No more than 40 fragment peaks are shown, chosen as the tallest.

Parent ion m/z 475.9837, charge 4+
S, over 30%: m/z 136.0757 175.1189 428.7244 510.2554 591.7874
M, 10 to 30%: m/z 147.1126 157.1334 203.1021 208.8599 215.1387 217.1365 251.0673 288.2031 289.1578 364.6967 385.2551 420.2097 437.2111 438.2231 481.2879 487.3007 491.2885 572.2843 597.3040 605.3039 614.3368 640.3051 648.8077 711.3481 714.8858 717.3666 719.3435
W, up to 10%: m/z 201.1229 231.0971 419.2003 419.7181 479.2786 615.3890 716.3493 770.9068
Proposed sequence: GLHEPANYYQAYYRR
Certainty: very strong, 99%
PTMs: none
Chemical formula: C87H121N25O24
Share of listed intensity explained: 53%
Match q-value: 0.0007
Precursor neutral mass: 1899.906 Da
Identified fragments: 136.0757 [immonium Y], 175.1189 [y1], 364.6967 [y5^2], 419.2003 [b4-18], 420.2097 [y6-17^2], 428.7244 [y6^2], 437.2111 [b4], 510.2554 [y7^2], 591.7874 [y8^2], 605.3039 [b6], 648.8077 [y9^2], 719.3435 [b7]

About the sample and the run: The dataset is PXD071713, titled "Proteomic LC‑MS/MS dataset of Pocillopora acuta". Species sampled: Pocillopora acuta. Experimental condition: material: whole larvae (pool of 10); time: planula larva. The digest was prepared with trypsin. Which instrument and fragmentation? Q Exactive HF and HCD.